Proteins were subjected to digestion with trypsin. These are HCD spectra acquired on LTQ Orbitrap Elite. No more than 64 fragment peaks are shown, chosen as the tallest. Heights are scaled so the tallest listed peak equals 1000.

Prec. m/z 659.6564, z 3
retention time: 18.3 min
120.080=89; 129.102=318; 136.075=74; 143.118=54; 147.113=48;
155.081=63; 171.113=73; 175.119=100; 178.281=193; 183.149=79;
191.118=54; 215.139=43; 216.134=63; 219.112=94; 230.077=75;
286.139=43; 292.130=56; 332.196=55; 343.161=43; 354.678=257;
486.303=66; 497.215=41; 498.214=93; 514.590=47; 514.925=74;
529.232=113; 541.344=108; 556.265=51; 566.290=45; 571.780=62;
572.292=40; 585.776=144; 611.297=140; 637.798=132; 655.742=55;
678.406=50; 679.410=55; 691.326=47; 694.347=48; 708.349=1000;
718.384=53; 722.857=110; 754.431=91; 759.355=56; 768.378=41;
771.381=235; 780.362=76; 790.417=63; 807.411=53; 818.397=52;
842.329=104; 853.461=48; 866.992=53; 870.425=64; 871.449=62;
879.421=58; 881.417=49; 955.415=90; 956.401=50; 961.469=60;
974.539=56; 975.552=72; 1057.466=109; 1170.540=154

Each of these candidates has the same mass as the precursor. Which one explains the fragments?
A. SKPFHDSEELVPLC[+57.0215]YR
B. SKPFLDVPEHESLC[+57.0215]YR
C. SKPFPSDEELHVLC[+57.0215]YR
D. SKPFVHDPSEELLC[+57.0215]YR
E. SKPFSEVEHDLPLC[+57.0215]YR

It is A, SKPFHDSEELVPLC[+57.0215]YR. The number of matched b and y ions is 13 for A, 6 for B, 6 for C, 6 for D and 8 for E.

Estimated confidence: confident, 99%
Labelled peaks: F immonium (120.080), Y immonium (136.075), y1 (175.119), b2 (216.134), y5²⁺ (354.678), int. PFHD (497.215), y3 (498.214), b9²⁺ (529.232), b10²⁺ (585.776), y4 (611.297), y5-NH3 (691.326), y5 (708.349), y12²⁺ (759.355), y6 (807.411), y14²⁺ (881.417), b9 (1057.466), b10 (1170.540)